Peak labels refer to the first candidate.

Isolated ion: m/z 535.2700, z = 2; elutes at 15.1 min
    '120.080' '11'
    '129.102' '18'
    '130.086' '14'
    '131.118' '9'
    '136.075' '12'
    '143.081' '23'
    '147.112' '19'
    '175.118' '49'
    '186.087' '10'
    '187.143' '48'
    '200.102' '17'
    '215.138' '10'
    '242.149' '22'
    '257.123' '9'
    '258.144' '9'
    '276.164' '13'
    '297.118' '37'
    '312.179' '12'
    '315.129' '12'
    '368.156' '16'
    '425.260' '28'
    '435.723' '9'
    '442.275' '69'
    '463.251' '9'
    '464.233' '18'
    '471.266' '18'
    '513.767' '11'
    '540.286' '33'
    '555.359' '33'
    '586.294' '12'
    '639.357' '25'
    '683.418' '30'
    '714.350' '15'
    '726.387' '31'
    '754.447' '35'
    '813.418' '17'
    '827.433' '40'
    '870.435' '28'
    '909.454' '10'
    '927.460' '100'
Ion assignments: y9+ 927.460 | y1+ 175.118 | y4+ 540.286 | y6+ 726.387 | y3+ 425.260 | y8+ 870.435 | y5+ 639.357 | b1+ 143.081 | y9++ 464.233 | b2+ 200.102 | y7+ 813.418 | y2+ 312.179 | y9-H2O+ 909.454 | b3+ 257.123 | y8++ 435.723
Top hit: (+43.01)-VGGSSVDLHR
Estimated confidence: near certain
Elemental formula: C43H72N16O16; Calculated mass: 1068.5312 Da; Share of listed intensity explained: 44%; Protein match: Catenin delta-1 (CTNND1, O60716); Location: 265-274; Precursor neutral mass: 1068.525 Da; Order not fixed by the main ion series: none

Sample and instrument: Taxon: Homo sapiens. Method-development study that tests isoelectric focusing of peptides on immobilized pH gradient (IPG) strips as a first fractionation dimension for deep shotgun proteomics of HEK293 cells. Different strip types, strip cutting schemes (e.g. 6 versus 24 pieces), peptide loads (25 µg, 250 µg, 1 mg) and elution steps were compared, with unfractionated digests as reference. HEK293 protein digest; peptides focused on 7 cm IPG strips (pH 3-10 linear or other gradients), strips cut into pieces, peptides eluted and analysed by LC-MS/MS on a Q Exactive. Experimental condition: run type: fraction series; strain: HEK293; material: cells; dose: 1 mg peptide; fraction: 03. Digestion enzyme: trypsin. Peptide fragmentation: HCD.